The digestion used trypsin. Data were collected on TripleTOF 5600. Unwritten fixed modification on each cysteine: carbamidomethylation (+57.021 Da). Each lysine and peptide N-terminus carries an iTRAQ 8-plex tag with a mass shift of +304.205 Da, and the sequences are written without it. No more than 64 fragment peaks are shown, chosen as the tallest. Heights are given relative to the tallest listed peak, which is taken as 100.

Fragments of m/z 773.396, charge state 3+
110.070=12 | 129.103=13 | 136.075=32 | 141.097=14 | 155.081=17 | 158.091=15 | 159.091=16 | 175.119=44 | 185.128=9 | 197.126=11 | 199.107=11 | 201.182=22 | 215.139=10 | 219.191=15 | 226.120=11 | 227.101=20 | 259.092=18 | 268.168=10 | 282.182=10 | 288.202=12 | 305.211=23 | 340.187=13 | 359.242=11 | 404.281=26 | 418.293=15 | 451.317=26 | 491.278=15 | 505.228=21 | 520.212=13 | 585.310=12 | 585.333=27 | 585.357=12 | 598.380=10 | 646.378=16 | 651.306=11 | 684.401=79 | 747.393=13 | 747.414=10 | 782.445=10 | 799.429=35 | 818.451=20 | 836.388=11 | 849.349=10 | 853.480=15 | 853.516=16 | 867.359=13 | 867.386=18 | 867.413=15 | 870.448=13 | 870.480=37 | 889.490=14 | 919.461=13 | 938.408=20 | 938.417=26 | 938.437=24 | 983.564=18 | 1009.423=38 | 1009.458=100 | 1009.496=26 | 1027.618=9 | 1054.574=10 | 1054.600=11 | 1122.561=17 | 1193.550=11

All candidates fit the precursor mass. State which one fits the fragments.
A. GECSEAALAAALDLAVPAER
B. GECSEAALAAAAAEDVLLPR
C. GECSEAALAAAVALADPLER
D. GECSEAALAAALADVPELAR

Answer: D
Count of matched b and y ions: 10 for A, 9 for B, 9 for C and 14 for D.

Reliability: very high, 99%
Assigned peaks:
m/z 158.091: y1-17
m/z 175.119: y1
m/z 305.211: whole tag
m/z 340.187: int PEL
m/z 359.242: y3
m/z 491.278: b2
m/z 585.333: y5
m/z 646.378: y13-18(2+)
m/z 651.306: b3
m/z 684.401: y6
m/z 799.429: y7
m/z 867.386: b5
m/z 870.480: y8
m/z 938.417: b6
m/z 983.564: y9
m/z 1009.458: b7
m/z 1054.600: y10
m/z 1122.561: b8